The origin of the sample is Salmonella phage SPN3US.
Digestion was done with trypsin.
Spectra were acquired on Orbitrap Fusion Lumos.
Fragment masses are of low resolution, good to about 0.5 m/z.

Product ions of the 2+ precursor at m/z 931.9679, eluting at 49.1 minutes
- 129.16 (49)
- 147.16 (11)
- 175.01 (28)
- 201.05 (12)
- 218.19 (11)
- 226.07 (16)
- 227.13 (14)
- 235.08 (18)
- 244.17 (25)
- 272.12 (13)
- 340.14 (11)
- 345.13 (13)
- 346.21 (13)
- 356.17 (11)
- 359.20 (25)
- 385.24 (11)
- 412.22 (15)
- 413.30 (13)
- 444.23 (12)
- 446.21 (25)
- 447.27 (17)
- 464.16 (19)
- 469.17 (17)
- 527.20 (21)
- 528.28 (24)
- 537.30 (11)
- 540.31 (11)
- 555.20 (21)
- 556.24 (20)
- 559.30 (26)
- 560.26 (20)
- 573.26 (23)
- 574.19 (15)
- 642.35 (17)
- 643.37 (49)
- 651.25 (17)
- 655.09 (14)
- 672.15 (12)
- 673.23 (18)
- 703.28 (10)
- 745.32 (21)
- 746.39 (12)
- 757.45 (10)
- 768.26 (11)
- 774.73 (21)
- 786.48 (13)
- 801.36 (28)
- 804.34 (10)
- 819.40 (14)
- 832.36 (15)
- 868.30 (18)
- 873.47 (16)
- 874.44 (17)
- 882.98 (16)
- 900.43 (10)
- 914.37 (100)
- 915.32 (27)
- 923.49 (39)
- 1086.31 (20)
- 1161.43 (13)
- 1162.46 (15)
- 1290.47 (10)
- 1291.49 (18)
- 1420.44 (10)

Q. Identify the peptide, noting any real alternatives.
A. VTDKEEC(+57.02)QQSVLSAIR
Certainty: confident, 99%

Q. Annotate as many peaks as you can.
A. y1 (175.01), y3 (359.20), y4 (446.21), y5 (559.30), y7 (745.32), y8 (873.47), y10 (1161.43), y11 (1290.47), b2 (201.05), b4 (444.23), b5 (573.26), b5-H2O (555.20), y7+i (746.39)

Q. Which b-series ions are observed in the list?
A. b2, b4 and b5.

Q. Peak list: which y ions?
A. y1, y3, y4, y5, y7, y8, y10 and y11.